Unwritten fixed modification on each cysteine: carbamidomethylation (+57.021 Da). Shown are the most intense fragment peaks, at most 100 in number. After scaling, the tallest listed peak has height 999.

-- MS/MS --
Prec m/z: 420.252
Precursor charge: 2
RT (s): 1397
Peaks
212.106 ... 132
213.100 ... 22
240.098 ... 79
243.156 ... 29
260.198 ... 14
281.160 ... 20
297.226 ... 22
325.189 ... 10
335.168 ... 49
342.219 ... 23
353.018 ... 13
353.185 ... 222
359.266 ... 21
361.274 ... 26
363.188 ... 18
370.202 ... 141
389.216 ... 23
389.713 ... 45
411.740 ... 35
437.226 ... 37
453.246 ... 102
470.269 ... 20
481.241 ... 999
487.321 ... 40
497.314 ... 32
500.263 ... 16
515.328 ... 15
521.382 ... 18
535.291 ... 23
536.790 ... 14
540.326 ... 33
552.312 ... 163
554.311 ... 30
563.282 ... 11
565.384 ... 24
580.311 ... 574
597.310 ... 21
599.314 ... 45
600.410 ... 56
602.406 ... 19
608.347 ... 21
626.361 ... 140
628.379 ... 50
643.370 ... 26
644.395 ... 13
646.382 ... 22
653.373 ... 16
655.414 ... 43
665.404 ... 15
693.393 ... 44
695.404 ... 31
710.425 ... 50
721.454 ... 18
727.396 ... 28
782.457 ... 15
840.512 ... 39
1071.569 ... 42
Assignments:
ion	m/z
y2	260.198
y3	359.266
y4	487.321
y5	600.410
b2	240.098
b3	353.185
b4	481.241
b5	580.311
b6	693.393
b3-H2O	335.168
b5-NH3	563.282
a2	212.106
a3	325.189
a4	453.246
a5	552.312
a6	665.404
precursor-NH3 2+	411.740
Possible peptides:
1. QE[Dehydrated]IQVLK | good
Modifications: dehydration on E2 | Chemical formula: C38H66N10O11 | Matched intensity: 67% | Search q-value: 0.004 | Measured neutral mass: 838.489 Da

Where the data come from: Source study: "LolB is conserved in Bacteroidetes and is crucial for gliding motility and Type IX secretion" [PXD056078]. The analysed material came from Flavobacterium johnsoniae. The peptides come from proteins digested with trypsin. Spectra were acquired on timsTOF Pro.